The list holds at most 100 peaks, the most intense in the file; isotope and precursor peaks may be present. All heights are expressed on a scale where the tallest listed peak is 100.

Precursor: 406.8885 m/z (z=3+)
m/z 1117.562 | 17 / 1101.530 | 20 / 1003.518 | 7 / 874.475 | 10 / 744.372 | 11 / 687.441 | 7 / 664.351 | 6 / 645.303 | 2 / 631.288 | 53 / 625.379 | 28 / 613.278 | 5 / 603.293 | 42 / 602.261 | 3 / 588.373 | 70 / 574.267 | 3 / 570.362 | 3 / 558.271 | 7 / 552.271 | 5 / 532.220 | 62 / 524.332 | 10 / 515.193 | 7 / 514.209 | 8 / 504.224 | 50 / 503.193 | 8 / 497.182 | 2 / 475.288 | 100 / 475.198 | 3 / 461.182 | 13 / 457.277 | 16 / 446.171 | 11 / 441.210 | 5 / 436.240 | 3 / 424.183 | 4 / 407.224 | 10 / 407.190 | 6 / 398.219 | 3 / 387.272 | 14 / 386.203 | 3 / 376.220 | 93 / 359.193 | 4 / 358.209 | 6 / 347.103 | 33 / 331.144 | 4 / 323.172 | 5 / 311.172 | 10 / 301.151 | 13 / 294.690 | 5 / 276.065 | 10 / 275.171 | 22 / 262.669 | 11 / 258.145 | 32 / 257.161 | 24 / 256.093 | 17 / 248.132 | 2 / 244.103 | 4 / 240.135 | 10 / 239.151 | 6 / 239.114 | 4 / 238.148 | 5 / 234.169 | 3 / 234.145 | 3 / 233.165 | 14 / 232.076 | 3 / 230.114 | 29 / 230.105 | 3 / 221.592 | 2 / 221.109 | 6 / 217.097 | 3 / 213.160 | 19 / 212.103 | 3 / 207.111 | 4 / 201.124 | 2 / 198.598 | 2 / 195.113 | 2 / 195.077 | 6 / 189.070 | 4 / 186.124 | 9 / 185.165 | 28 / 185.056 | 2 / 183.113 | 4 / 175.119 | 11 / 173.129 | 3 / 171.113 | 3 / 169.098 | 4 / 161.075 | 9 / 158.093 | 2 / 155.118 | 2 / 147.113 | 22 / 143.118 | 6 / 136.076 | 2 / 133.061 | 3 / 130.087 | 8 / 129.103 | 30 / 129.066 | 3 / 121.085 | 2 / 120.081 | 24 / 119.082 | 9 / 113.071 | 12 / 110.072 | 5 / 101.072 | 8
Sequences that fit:
#1 GKDC(cam)AVIVTQK - 0.99
PTMs: carbamidomethylation on C4 | Theoretical neutral mass: 1217.6438 Da | Precursor error: -0.1 ppm | Bond coverage: 9 of 10 | From protein: Proteasome subunit alpha type-6 (Psma6, Q9QUM9) | Location: 44-54 | Organism: Mus musculus | Order not shown by the fragments: G1-K2
Peak labels:
mz,ion
101.07,immonium Q
129.10,y1-H2O
130.09,y1-NH3
143.12,internal AV-CO
147.11,y1
169.10,b2-NH3
171.11,internal AV
173.13,internal VT-CO
183.11,internal VT-H2O
185.17,internal VI-CO
186.12,b2
201.12,internal VT
212.10,internal TQ-H2O
213.16,internal VI
230.11,internal TQ
232.08,internal C(cam)A
238.15,y4^2
257.16,y2-H2O
258.15,y2-NH3
275.17,y2
276.07,internal DC(cam)
294.69,y5^2
301.15,b3
331.14,internal C(cam)AV
347.10,internal DC(cam)A
358.21,y3-H2O
359.19,y3-NH3
376.22,y3
446.17,internal DC(cam)AV
457.28,y4-H2O
461.18,b4
475.20,internal KDC(cam)A
475.29,y4
504.22,a5
514.21,b5-H2O
515.19,b5-NH3
532.22,b5
570.36,y5-H2O
588.37,y5
603.29,a6
613.28,b6-H2O
631.29,b6
687.44,y6
744.37,b7

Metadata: Species: Mus musculus. enzyme=trypsin. Spectra from Q Exactive HF. These are deconvoluted peaks, so an ion of higher charge, the precursor included, can appear at its 1+ m/z.